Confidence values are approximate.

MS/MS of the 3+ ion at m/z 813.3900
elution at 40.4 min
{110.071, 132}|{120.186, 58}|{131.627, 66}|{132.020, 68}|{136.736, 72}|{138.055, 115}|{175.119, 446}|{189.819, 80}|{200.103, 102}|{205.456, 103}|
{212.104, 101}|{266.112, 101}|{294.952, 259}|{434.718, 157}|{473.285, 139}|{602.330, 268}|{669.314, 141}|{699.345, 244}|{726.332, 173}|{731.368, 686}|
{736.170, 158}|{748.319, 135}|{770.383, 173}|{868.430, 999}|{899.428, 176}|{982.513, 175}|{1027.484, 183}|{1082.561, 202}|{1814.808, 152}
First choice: GLRDQEAEQEAQ(+0.98)TIHEENIAR (0.70) or GLRDQEAEQEAQTIHEENIAR at M+1 (0.25)
The 1 Da shift has two readings: isotope or deamidation.
From protein: RNA polymerase II-associated protein 1 (RPAP1, Q9BWH6); Location: 214-234; Protein's organism: Homo sapiens; Measured neutral mass: 2437.148 Da
Fragment annotation (top candidate):
imm H 110.07
y1 175.12
y7 2+ 434.72
y4 473.29
y5 602.33
b6 699.35
y6 731.37
b7 770.38
y7 868.43
b8 899.43
b9 1027.48
y9 1082.56

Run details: In terms of species, the sample is from Homo sapiens. The digesting enzyme was trypsin. Note that fragmentation was by HCD.